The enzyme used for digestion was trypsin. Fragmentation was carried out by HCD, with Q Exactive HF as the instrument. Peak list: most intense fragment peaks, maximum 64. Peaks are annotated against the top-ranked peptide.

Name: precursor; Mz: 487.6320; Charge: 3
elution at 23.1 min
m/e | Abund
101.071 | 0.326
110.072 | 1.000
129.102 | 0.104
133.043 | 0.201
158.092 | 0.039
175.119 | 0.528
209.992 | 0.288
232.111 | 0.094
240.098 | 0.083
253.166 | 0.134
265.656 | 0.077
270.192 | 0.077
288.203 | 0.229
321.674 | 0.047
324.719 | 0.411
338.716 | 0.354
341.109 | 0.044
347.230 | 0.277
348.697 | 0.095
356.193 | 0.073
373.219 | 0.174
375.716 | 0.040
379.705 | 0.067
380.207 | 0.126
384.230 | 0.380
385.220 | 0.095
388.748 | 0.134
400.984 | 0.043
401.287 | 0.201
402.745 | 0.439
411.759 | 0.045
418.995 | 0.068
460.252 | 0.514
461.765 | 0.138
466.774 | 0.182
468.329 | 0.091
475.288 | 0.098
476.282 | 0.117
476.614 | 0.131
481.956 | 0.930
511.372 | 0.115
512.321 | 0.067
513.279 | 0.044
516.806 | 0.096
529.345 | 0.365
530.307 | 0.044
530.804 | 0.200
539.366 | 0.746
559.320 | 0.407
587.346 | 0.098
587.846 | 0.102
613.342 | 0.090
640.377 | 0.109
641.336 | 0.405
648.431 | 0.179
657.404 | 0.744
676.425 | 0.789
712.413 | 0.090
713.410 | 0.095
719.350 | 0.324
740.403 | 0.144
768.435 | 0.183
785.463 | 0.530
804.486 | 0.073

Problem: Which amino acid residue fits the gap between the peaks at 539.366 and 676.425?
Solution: For a gap of 137.059, the match is histidine (H), with residue mass 137.059.

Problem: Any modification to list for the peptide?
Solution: The answer is no.

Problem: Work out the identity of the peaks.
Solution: 175.119 (y(1)), 288.203 (y(2)), 401.287 (y(3)), 529.345 (y(4)), 657.404 (y(5)), 785.463 (y(6)), 461.765 (y(7)++), 270.192 (b(2)), 468.329 (b(4)), 539.366 (b(5)), 676.425 (b(6)), 338.716 (b(6)++), 804.486 (b(7)), 402.745 (b(7)++), 466.774 (b(8)++), 530.804 (b(9)++), 587.346 (b(10)++), 158.092 (y(1)-NH3), 512.321 (y(4)-NH3), 640.377 (y(5)-NH3), 768.435 (y(6)-NH3), 253.166 (b(2)-NH3), 511.372 (a(5)), 648.431 (a(6)), 481.956 (parent-NH3+++), 101.071 (immonium Q), 110.072 (immonium H), 587.846 (b(10)++ M+1)

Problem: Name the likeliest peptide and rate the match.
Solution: LRVVAHQQQLLR
Confidence in the match: very strong

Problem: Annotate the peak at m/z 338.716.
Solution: m/z 338.716: b(6)++, the first 6 residues (LRVVAH), charge 2+.